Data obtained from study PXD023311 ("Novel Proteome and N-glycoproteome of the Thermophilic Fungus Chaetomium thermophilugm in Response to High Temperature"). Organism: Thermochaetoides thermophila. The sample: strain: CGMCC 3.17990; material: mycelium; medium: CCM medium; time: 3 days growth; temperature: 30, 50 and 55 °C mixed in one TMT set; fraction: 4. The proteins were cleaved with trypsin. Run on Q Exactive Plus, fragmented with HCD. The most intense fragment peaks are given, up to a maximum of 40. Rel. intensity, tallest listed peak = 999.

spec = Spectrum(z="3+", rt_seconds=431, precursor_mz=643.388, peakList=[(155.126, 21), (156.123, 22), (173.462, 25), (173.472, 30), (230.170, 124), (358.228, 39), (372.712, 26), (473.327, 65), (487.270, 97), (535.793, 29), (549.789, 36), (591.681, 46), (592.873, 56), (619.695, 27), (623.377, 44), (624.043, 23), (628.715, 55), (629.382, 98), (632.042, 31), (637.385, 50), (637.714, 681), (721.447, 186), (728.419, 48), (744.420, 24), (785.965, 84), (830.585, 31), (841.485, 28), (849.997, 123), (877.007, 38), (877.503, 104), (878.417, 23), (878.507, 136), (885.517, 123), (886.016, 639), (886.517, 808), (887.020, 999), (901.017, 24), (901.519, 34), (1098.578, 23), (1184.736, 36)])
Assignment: (+229.16)-QETRPQEK(+229.16)PK(+229.16) (near certain)
Molecular formula: C76[13C]12H149N20[15N]3O24 | Calculated mass: 1927.1459 Da | Intensity explained: 31% | Bond coverage: 5 of 9 | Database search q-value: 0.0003 | Protein: RNB domain-containing protein (CTHT_0027950, G0S7F4) | Position in protein: 611-620 | Precursor neutral mass: 1927.142 Da
Annotation:
- precursor-NH3+++, 637.714
- y8++, 721.447
- tag ion, 230.170
- b2, 487.270
- y9++, 785.965
- y2, 473.327
- y6++, 592.873
- precursor-H2O+++, 637.385
- b8++, 728.419
- b1, 358.228
- b7++, 549.789
- y6, 1184.736
- y3, 830.585
- b4++, 372.712
- b4, 744.420
- b7, 1098.578